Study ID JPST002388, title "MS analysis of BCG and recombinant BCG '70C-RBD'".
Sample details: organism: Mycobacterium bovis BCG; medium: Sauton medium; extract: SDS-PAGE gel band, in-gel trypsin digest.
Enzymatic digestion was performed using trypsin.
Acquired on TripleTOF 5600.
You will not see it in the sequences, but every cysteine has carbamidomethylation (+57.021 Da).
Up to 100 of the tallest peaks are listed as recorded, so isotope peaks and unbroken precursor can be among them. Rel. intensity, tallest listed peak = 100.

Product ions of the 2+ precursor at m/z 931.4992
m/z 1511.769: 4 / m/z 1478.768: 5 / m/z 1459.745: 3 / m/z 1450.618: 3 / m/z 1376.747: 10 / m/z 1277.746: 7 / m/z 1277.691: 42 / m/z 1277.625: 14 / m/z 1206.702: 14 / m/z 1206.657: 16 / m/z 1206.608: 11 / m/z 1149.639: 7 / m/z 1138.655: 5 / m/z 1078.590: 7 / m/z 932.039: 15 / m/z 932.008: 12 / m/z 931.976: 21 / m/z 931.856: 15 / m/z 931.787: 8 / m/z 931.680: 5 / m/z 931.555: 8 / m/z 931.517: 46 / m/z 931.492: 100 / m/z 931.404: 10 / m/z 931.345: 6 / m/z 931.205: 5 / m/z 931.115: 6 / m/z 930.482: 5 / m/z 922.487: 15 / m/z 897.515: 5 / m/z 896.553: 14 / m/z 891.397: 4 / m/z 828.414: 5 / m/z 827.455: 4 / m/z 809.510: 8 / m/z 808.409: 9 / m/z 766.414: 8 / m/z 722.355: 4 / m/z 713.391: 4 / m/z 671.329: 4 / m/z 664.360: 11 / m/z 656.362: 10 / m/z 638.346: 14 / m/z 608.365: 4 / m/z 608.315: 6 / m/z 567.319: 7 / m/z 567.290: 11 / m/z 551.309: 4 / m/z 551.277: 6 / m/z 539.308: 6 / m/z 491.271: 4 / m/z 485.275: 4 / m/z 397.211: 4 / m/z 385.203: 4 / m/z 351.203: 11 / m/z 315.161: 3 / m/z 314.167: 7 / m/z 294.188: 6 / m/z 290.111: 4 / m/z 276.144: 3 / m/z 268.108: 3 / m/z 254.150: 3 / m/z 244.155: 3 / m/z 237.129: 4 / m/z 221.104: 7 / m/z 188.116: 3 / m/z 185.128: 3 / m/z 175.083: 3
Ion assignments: 294.188 -> y2 +FK, 351.203 -> y3 +G, 551.277 -> y5 +AE, 664.360 -> y6 +L, 1078.590 -> y10, 1149.639 -> y11 +A, 1206.657 -> y12 +G, 1277.691 -> y13 +A, 1376.747 -> y14 +V, 314.167 -> b3 +AEL, 385.203 -> b4 +A, 656.362 -> b7 +TVA, 713.391 -> b8 +G, 1511.769 -> b16, 1459.745 -> y15-H2O, 567.319 -> b6-H2O, 638.346 -> b7-H2O, 766.414 -> b9-H2O, 922.487 -> precursor-H2O 2+, 931.492 -> precursor 2+, 185.128 -> internal LA
Rank 1: AELATVAGATDVVLAEGFK
Est. probability: 99%
Other candidates: none found
Mods: none; Molecular formula: C83H136N20O28; Precursor error: +0.3 ppm; Matched intensity: 45%; Measured neutral mass: 1860.984 Da; Residues whose order the peaks leave open: A1-L3, T10-V13, A15-E16, F18-K19